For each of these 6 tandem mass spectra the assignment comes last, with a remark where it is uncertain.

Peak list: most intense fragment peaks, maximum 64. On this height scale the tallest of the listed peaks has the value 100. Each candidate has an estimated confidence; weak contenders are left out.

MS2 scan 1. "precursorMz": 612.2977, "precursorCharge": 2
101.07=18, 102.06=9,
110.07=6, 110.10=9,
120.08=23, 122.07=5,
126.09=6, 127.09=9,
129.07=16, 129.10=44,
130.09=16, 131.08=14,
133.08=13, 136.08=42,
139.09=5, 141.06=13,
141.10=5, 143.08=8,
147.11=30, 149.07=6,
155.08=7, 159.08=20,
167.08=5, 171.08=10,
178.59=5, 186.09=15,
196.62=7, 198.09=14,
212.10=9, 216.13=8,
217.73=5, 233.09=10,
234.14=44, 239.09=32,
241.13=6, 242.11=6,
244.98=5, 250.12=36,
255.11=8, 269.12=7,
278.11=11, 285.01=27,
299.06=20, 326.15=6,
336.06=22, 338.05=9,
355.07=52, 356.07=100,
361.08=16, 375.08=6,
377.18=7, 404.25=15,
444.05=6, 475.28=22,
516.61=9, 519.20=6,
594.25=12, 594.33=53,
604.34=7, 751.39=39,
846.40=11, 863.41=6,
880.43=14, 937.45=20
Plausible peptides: {"AGGTGEFEAGISK": "firm, 99%"}
Mods: none
Theoretical neutral mass: 1222.5830 Da
Error: -1.7 ppm
Cleavages seen: 10 of 12
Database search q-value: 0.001
Precursor neutral mass: 1222.581 Da
Residues the ladder does not order: A1-G2, G10-I11
Fragment matches: 147.11 = y1; 234.14 = y2; 404.25 = y4; 475.28 = y5; 604.34 = y6; 751.39 = y7; 880.43 = y8; 937.45 = y9; 129.07 = b2; 186.09 = b3; 129.10 = y1-H2O; 130.09 = y1-NH3; 216.13 = y2-H2O; 863.41 = y8-NH3; 269.12 = b4-H2O; 326.15 = b5-H2O; 101.07 = a2; 102.06 = imm. E; 120.08 = imm. F

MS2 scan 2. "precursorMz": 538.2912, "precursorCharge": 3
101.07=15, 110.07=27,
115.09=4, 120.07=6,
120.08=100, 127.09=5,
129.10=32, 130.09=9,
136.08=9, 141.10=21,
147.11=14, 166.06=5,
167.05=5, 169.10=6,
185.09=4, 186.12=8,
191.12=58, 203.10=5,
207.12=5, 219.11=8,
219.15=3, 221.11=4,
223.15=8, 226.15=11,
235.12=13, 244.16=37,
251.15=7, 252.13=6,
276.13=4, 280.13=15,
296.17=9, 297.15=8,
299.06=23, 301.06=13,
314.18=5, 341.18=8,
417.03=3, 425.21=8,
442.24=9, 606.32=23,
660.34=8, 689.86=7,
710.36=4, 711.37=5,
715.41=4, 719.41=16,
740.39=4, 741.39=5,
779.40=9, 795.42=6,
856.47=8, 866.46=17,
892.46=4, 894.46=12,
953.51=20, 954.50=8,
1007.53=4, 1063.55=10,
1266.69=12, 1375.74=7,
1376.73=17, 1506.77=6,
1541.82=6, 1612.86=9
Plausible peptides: {"AFQK[Carbamidomethyl]QPHIFTNPK": "fair, 70%"}
Precursor neutral mass: 1611.852 Da
Fragment matches: 147.11 = y1; 244.16 = y2; 606.32 = y5; 719.41 = y6; 856.47 = y7; 953.51 = y8; 1266.69 = y10; 1541.82 = y12; 219.11 = b2; 660.34 = b5; 894.46 = b7; 1007.53 = b8; 129.10 = y1-H2O; 130.09 = y1-NH3; 226.15 = y2-H2O; 341.18 = y3-NH3; 1063.55 = y9-H2O; 1376.73 = y11-H2O; 191.12 = a2; 866.46 = a7; 207.12 = int. PH-CO; 223.15 = int. HI-CO; 235.12 = int. PH; 251.15 = int. HI; 276.13 = int. FQ; 314.18 = int. QK[Carbamidomethyl]; 442.24 = int. QK[Carbamidomethyl]Q; 710.36 = int. PHIFTN; 101.07 = imm. Q; 110.07 = imm. H; 120.08 = imm. F

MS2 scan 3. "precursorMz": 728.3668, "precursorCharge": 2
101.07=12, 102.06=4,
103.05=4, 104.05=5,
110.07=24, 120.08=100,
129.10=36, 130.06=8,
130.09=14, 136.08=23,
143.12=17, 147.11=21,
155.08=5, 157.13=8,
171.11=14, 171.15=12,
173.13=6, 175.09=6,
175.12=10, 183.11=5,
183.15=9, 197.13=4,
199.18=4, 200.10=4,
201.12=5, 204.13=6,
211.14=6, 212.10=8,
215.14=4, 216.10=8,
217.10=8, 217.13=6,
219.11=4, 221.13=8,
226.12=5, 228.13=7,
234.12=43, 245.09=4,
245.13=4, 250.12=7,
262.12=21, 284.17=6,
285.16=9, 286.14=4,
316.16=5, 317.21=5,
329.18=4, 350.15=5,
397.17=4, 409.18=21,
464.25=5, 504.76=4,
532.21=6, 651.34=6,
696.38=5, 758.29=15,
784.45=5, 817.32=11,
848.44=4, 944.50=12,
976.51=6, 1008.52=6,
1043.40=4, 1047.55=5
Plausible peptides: {"NFFAQAEALM[Oxidation]LGK": "firm, 99%"}
Mods: oxidation on M10
Theoretical neutral mass: 1454.7228 Da
Error: -2.6 ppm
Cleavages seen: 8 of 12
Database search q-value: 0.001
Precursor neutral mass: 1454.719 Da
Residues the ladder does not order: N1-F2, A6-L9
Fragment matches: 147.11 = y1; 204.13 = y2; 317.21 = y3; 464.25 = y4; 848.44 = y8; 976.51 = y9; 1047.55 = y10; 262.12 = b2; 409.18 = b3; 129.10 = y1-H2O; 130.09 = y1-NH3; 245.09 = b2-NH3; 234.12 = a2; 101.07 = imm. Q; 102.06 = imm. E; 104.05 = imm. M; 120.08 = imm. F

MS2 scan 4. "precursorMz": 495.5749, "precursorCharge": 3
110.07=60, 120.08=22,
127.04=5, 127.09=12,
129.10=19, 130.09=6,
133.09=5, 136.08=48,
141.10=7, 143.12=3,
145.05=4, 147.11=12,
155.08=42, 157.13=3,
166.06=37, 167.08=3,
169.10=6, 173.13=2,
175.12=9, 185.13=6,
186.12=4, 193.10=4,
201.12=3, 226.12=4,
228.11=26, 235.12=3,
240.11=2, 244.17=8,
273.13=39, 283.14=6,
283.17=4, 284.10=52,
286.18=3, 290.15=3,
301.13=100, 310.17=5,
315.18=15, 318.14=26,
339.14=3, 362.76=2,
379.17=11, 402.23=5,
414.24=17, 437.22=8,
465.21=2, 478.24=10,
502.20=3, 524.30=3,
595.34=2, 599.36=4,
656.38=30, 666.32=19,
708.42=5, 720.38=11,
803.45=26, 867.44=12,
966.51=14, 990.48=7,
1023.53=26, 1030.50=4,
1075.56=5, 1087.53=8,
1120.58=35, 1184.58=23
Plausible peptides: {"YHPGYFGK[Carbamidomethyl]VGM[Oxidation]R": "fair, 75%"}
Precursor neutral mass: 1483.703 Da
Fragment matches: 175.12 = y1; 379.17 = y3; 478.24 = y4; 720.38 = y6; 867.44 = y7; 1030.50 = y8; 1087.53 = y9; 1184.58 = y10; 301.13 = b2; 315.18 = y3-CH4SO; 414.24 = y4-CH4SO; 599.36 = y5-CH4SO; 656.38 = y6-CH4SO; 803.45 = y7-CH4SO; 966.51 = y8-CH4SO; 1023.53 = y9-CH4SO; 1120.58 = y10-CH4SO; 273.13 = a2; 318.14 = int. PGY; 110.07 = imm. H; 120.08 = imm. F; 136.08 = imm. Y

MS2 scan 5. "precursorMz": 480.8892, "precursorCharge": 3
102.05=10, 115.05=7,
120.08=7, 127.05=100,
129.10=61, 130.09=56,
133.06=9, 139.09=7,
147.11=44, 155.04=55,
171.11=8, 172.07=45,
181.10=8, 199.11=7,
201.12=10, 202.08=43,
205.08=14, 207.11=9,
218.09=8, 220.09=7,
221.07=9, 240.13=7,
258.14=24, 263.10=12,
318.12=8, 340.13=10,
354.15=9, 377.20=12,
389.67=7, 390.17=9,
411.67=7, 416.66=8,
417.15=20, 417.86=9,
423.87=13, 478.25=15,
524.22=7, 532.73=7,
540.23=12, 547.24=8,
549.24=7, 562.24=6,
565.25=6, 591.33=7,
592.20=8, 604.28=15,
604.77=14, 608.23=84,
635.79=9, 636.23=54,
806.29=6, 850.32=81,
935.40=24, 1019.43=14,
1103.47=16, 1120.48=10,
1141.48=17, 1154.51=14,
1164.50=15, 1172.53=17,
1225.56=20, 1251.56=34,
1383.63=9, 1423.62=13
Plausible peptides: {"GNPTVEVDLTTEK and a calcium ion in place of two protons (+37.947 Da), position not fixed by the fragments": "good, 90%"}
Precursor neutral mass: 1439.646 Da
Fragment matches: 147.11 = y1; 377.20 = y3; 478.25 = y4; 591.33 = y5; 1172.53 = y10; 423.87 = y11 3+; 1383.63 = y12; 172.07 = b2; 636.23 = b6; 850.32 = b8; 129.10 = y1-H2O; 130.09 = y1-NH3; 258.14 = y2-H2O; 1154.51 = y10-H2O; 1251.56 = y11-H2O; 155.04 = b2-NH3; 608.23 = a6; 102.05 = imm. E

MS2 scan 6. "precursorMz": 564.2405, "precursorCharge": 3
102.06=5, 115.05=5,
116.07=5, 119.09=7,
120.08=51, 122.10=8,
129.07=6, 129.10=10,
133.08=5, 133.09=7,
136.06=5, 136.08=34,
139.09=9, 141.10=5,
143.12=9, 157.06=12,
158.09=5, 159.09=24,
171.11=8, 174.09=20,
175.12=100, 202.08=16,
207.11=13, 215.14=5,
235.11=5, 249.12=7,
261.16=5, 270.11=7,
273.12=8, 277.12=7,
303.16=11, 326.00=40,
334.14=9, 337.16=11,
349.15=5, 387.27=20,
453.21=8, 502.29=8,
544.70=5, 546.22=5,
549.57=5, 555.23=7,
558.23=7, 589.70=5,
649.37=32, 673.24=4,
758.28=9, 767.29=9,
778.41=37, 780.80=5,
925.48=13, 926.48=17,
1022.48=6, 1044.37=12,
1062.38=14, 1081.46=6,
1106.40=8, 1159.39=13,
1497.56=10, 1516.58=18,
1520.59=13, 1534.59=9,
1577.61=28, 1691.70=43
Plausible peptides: unidentified
Precursor neutral mass: 1689.700 Da

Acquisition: Sample source (organism): Saccharomycopsis capsularis. The proteins had been digested by trypsin. Spectra from Q Exactive. These are deconvoluted peaks, so an ion of higher charge, the precursor included, can appear at its 1+ m/z.